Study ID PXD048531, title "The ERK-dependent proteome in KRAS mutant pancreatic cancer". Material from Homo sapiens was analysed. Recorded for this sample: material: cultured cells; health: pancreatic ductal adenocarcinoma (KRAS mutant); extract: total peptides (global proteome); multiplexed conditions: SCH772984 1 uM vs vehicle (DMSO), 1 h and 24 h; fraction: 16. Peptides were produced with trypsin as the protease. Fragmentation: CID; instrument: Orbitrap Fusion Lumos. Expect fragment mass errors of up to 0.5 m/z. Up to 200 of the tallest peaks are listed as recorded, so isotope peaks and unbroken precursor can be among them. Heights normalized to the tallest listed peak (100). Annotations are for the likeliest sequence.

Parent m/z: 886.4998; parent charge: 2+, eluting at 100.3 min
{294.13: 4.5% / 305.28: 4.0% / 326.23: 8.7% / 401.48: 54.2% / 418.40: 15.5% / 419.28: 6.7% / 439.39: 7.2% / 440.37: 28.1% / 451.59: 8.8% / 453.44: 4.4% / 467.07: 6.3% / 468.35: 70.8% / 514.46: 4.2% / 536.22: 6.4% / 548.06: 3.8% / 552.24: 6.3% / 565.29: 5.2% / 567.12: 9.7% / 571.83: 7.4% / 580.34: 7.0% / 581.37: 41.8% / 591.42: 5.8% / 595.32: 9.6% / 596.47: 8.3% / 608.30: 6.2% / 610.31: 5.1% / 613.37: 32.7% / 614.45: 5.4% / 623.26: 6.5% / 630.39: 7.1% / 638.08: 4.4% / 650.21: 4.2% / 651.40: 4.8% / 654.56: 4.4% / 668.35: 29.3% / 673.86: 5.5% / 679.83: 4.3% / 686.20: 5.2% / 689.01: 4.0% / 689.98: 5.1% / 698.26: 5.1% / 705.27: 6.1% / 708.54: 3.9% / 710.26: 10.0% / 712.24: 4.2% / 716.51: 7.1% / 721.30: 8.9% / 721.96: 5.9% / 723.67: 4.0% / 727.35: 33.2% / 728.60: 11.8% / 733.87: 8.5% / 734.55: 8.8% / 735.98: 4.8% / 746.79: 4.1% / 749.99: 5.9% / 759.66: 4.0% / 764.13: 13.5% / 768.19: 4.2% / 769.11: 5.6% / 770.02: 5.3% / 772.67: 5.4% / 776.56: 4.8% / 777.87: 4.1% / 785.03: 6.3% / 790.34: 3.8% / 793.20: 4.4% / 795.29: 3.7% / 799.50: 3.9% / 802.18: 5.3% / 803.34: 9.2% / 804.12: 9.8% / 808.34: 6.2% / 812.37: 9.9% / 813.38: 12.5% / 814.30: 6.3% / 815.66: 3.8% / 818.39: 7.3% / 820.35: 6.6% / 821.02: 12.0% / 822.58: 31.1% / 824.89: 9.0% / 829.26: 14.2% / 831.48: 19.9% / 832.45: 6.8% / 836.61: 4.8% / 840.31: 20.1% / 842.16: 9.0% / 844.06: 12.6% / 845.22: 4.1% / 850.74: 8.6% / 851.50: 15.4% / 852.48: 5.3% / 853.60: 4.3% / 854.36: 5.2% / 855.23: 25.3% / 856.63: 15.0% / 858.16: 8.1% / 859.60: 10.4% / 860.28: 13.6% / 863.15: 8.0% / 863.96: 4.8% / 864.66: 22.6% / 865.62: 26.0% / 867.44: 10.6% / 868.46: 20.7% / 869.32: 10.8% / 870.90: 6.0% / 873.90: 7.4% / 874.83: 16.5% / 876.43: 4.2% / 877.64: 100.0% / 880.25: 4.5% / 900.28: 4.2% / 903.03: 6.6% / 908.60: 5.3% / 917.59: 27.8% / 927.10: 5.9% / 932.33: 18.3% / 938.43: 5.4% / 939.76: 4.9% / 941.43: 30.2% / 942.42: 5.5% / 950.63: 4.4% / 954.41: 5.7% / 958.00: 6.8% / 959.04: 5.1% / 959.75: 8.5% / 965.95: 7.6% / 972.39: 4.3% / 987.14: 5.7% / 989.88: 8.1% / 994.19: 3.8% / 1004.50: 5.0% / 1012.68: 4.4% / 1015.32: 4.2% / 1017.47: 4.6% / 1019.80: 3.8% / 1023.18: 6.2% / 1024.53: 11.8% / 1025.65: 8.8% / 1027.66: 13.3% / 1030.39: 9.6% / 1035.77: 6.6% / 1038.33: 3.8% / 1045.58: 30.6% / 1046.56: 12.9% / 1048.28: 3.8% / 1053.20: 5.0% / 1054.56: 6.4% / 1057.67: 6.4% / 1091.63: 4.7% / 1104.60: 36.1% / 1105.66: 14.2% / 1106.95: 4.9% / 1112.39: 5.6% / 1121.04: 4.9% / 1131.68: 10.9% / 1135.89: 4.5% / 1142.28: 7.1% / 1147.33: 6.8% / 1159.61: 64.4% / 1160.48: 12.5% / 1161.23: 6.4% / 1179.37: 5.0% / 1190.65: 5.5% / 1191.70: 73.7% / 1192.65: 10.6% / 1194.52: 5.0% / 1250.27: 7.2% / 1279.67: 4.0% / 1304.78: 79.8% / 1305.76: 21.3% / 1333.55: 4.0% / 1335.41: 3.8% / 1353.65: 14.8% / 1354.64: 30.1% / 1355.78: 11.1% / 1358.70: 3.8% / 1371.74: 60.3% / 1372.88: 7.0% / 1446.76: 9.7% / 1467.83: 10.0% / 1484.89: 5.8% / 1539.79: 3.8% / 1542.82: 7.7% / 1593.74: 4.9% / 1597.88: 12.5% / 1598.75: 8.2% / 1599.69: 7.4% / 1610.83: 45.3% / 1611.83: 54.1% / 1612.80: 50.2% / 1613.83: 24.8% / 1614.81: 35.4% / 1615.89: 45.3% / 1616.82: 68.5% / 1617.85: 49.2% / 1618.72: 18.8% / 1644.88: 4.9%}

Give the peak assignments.
401.48 y3 | 440.37 a1 | 468.35 b1 | 581.37 b2 | 595.32 y5-H2O | 613.37 y5 | 614.45 y5 isotope | 668.35 b3 | 727.35 y6 | 813.38 b4-H2O | 814.30 b4-H2O isotope | 831.48 b4 | 832.45 b4 isotope | 877.64 p-H2O++ | 941.43 y8 | 942.42 y8 isotope | 1027.66 b6-H2O | 1045.58 b6 | 1046.56 b6 isotope | 1104.60 y9 | 1105.66 y9 isotope | 1131.68 a7 | 1159.61 b7 | 1160.48 b7 isotope | 1191.70 y10 | 1192.65 y10 isotope | 1304.78 y11 | 1305.76 y11 isotope | 1353.65 b9-H2O | 1371.74 b9 | 1372.88 b9 isotope | 1467.83 b10-NH3 | 1484.89 b10 | 1597.88 b11 | 1598.75 b11 isotope

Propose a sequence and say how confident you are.
[+304.2071]-YLSYTLNPDLIR 99%

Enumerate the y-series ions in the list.
y3, y5, y6, y8, y9, y10 and y11.

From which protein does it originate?
Aminopeptidase N (ANPEP, P15144), residues 844 to 855.

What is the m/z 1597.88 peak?
That's b11 at m/z 1597.88, in other words the first 11 residues (YLSYTLNPDLI), charge 1+.